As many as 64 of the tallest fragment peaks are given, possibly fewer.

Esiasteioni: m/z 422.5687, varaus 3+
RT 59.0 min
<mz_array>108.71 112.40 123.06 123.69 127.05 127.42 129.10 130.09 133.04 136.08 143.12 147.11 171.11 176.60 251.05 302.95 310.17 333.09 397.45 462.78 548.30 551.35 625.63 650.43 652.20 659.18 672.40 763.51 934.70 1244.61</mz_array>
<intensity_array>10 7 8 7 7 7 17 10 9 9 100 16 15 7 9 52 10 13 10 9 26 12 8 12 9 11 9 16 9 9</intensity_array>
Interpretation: GLGDC[+57.0215]LVKIYK
Confidence: very high, 99%
Elemental formula: C57H96N14O16S; Theoretical neutral mass: 1264.6849 Da; Bond coverage: 6 of 10; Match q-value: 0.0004; Organism: Homo sapiens
Fragment annotation:
y1 147.11
y2 310.17
y4 551.35
y5 650.43
y6 763.51
y9^2+ 548.30
b2 171.11
y1-H2O 129.10
y1-NH3 130.09
a2 143.12
GDC[+57.0215] internal 333.09
immonium C(cam) 133.04
immonium Y 136.08

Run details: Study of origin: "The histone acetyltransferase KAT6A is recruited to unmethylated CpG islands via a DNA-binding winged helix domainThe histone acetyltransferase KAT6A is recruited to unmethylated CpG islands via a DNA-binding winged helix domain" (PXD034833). In terms of species, the sample is from Homo sapiens. Proteolysis was carried out with trypsin. These are HCD spectra acquired on Q Exactive HF.